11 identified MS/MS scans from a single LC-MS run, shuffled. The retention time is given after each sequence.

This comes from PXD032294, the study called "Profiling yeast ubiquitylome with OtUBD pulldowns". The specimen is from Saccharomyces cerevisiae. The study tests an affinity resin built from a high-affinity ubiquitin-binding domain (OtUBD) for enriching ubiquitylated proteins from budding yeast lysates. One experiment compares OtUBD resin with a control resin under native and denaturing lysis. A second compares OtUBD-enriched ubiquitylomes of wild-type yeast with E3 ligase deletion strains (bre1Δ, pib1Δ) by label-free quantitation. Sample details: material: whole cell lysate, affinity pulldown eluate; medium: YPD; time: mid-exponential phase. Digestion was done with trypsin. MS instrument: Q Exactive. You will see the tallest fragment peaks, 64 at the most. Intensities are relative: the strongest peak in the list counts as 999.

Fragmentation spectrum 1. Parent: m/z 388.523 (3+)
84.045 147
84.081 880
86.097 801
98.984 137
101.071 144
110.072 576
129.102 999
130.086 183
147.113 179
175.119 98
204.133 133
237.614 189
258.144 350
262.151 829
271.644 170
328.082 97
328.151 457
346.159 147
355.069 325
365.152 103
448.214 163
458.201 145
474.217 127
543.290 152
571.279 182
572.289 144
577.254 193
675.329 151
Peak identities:
mz,ion
175.119,y(1)
262.151,y(2)
448.214,y(4)
577.254,y(5)
346.159,b(3)
474.217,b(4)
237.614,b(4)^2
328.151,b(3)-H2O
84.045,immonium E-H2O
86.097,immonium L/I
101.071,immonium Q
110.072,immonium H
Interpretation: HAHQLEADSR, 99%
tR = 18.4 min

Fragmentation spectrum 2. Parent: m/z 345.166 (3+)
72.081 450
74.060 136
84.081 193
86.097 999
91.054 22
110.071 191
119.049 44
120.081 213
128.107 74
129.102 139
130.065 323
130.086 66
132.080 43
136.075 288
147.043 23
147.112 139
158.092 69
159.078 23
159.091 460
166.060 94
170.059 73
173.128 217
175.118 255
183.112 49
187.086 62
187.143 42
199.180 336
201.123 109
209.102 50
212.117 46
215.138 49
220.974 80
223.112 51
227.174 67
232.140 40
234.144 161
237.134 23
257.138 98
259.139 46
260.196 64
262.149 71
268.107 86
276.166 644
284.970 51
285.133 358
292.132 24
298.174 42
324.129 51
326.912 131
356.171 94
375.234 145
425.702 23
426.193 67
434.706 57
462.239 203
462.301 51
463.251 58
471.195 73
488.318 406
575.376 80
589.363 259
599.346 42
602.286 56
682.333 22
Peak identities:
mz,ion
175.118,y(1)
276.166,y(2)
462.239,y(3)
285.133,b(2)
356.171,b(3)
471.195,b(4)
158.092,y(1)-NH3
259.139,y(2)-NH3
223.112,y(3)-NH3^2
434.706,y(7)-H2O^2
257.138,a(2)
324.129,internal HAD
74.060,immonium T
110.071,immonium H
120.081,immonium F
159.091,immonium W
Interpretation: FHADTWTR, 99%
tR = 51.1 min

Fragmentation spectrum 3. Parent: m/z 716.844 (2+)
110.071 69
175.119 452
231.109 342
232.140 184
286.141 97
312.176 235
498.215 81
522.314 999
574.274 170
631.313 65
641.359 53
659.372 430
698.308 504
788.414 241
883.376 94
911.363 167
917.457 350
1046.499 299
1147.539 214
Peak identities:
mz,ion
175.119,y(1)
312.176,y(2)
522.314,y(4)
659.372,y(5)
788.414,y(6)
917.457,y(7)
1046.499,y(8)
1147.539,y(9)
574.274,y(9)^2
286.141,b(3)
911.363,b(8)
498.215,b(5)-H2O
883.376,a(8)
110.071,immonium H
Interpretation: GDITEEEHPIHR, 99%
tR = 39.2 min

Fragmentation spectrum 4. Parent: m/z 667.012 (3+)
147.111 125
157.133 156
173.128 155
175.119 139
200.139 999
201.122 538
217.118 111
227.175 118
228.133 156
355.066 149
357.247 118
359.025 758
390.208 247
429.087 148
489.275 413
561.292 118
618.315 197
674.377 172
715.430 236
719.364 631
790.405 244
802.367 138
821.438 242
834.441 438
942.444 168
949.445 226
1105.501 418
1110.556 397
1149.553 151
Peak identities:
mz,ion
175.119,y(1)
390.208,y(3)
489.275,y(4)
618.315,y(5)
719.364,y(6)
790.405,y(7)
834.441,b(7)
1110.556,b(9)
201.122,a(2)
227.175,internal LL
Interpretation: DLQNHLLFEVATEVTNR, 99%
tR = 148.7 min

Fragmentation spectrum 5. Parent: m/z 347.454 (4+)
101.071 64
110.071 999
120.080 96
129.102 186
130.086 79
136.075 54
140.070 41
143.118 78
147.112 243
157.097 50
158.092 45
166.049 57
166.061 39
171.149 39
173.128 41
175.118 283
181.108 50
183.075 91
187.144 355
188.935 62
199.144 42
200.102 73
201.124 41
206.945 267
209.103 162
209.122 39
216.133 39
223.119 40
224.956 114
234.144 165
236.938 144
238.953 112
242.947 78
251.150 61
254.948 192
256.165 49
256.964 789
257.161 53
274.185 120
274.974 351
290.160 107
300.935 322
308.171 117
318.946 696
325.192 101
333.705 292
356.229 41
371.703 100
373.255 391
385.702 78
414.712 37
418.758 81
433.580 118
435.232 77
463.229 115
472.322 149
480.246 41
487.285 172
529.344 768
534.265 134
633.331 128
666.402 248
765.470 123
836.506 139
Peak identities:
mz,ion
175.118,y(1)
274.185,y(2)
373.255,y(3)
472.322,y(4)
529.344,y(5)
666.402,y(6)
333.705,y(6)^2
765.470,y(7)
836.506,y(8)
418.758,y(8)^2
487.285,y(9)^2
325.192,y(9)^3
200.102,b(2)
158.092,y(1)-NH3
257.161,y(2)-NH3
356.229,y(3)-NH3
183.075,b(2)-NH3
534.265,b(5)-NH3
129.102,internal GV-CO
157.097,internal GV
171.149,internal VV-CO
181.108,internal HA-CO
199.144,internal VV
209.103,internal HA
251.150,internal LH
256.165,internal GVV
308.171,internal HAV
101.071,immonium Q
110.071,immonium H
Interpretation: AQTLHAVHGVVVR, 99%
tR = 51.0 min

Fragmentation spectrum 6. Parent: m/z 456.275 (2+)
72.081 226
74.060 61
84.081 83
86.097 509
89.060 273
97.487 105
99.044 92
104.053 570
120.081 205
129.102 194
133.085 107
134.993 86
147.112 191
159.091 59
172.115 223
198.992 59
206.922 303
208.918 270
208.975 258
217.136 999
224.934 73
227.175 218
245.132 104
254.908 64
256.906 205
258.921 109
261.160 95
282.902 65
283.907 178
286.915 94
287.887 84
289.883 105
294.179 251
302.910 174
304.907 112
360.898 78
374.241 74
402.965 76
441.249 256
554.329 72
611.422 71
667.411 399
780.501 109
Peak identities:
mz,ion
147.112,y(1)
294.179,y(2)
441.249,y(3)
554.329,y(4)
667.411,y(5)
780.501,y(6)
245.132,b(2)
129.102,y(1)-H2O
217.136,a(2)
227.175,internal LL
261.160,internal LF
374.241,internal LLF
84.081,immonium K-NH3
86.097,immonium L/I
104.053,immonium M
120.081,immonium F
Interpretation: MLLLFFK, 99%
tR = 156.9 min

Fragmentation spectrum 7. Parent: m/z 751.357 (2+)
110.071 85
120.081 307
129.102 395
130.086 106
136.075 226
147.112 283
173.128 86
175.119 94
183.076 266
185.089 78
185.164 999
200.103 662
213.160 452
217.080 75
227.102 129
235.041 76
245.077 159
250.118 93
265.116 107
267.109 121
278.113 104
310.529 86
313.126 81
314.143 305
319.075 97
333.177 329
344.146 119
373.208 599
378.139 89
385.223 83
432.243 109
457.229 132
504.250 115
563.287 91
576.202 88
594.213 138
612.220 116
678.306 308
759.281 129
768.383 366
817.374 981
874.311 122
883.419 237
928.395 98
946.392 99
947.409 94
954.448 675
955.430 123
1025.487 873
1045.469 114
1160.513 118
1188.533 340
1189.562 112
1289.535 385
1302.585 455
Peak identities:
mz,ion
147.112,y(1)
373.208,y(3)
504.250,y(4)
817.374,y(7)
1160.513,y(10)
213.160,b(2)
457.229,b(4)
129.102,y(1)-H2O
130.086,y(1)-NH3
185.164,a(2)
344.146,internal VED
Interpretation: LVEDVEPSEMPEK, 99%
tR = 72.5 min

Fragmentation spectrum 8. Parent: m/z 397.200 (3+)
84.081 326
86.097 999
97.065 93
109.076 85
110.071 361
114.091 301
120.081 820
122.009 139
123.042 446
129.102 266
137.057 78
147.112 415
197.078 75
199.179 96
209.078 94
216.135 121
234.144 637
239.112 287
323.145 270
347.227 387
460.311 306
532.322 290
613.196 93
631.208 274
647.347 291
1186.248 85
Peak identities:
mz,ion
147.112,y(1)
234.144,y(2)
347.227,y(3)
460.311,y(4)
239.112,b(2)
631.208,b(5)
129.102,y(1)-H2O
216.135,y(2)-H2O
613.196,b(5)-H2O
84.081,immonium K-NH3
86.097,immonium L/I
110.071,immonium H
Interpretation: HTWGC[+45.9877]VLLSK, 99%
tR = 119.8 min

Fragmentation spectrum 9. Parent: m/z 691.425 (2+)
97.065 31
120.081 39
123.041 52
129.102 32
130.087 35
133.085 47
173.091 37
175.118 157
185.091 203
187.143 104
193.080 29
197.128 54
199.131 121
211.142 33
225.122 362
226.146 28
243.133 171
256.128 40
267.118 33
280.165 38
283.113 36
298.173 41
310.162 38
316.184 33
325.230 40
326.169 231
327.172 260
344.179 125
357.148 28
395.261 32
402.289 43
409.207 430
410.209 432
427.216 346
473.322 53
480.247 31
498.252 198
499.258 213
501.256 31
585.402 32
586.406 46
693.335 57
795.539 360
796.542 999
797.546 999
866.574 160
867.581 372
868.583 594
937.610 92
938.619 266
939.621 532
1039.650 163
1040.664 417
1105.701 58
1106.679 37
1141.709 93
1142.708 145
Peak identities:
mz,ion
175.118,y(1)
585.402,y(5)
795.539,y(7)
866.574,y(8)
937.610,y(9)
243.133,b(2)
344.179,b(3)
225.122,b(2)-H2O
326.169,b(3)-H2O
427.216,b(4)-H2O
498.252,b(5)-H2O
316.184,a(3)
395.261,internal APLL
Interpretation: [+42.0106]-SLTTAAPLLALLR, 99%
tR = 170.8 min

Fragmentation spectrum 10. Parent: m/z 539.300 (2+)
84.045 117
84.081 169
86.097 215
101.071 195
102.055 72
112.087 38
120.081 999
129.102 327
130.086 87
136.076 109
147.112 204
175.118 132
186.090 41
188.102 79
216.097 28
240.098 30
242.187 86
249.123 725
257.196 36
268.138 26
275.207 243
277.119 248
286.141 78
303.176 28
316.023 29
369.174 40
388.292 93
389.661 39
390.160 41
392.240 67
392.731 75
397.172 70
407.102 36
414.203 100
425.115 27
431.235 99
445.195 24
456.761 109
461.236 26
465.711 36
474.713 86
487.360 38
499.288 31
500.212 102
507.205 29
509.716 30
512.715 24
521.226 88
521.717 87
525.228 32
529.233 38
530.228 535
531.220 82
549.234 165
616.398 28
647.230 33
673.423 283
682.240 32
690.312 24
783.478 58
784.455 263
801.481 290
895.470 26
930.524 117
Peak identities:
mz,ion
147.112,y(1)
275.207,y(2)
388.292,y(3)
487.360,y(4)
616.398,y(5)
673.423,y(6)
801.481,y(7)
930.524,y(8)
277.119,b(2)
690.312,b(6)
129.102,y(1)-H2O
130.086,y(1)-NH3
257.196,y(2)-H2O
783.478,y(7)-H2O
784.455,y(7)-NH3
392.240,y(7)-H2O^2
392.731,y(7)-NH3^2
456.761,y(8)-H2O^2
249.123,a(2)
242.187,internal IK
286.141,internal GEV
84.045,immonium E-H2O
84.081,immonium K-NH3
86.097,immonium L/I
101.071,immonium Q
102.055,immonium E
120.081,immonium F
Interpretation: FEQGEVIKK, 99%
tR = 38.2 min

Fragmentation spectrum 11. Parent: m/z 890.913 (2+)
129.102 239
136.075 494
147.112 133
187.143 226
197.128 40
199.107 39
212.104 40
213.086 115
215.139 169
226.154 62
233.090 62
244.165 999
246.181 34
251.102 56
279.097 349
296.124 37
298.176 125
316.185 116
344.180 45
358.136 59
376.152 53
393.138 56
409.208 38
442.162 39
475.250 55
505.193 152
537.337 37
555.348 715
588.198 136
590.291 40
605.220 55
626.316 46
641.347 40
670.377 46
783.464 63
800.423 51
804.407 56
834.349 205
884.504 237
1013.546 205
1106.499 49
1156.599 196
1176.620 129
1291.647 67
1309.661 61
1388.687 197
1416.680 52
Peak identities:
mz,ion
147.112,y(1)
244.165,y(2)
555.348,y(5)
670.377,y(6)
783.464,y(7)
884.504,y(8)
1013.546,y(9)
1176.620,y(10)
1291.647,y(11)
1388.687,y(12)
279.097,b(2)
393.138,b(3)
605.220,b(5)
129.102,y(1)-H2O
226.154,y(2)-H2O
537.337,y(5)-H2O
588.198,b(5)-NH3
251.102,a(2)
187.143,internal TL-CO
197.128,internal TL-H2O
199.107,internal PT
212.104,internal NP
213.086,internal PD
215.139,internal TL
344.180,internal ETL
376.152,internal PDY
505.193,internal PDYE
136.075,immonium Y
Interpretation: YDNPDYETLDPTIPK, 90%
tR = 101.8 min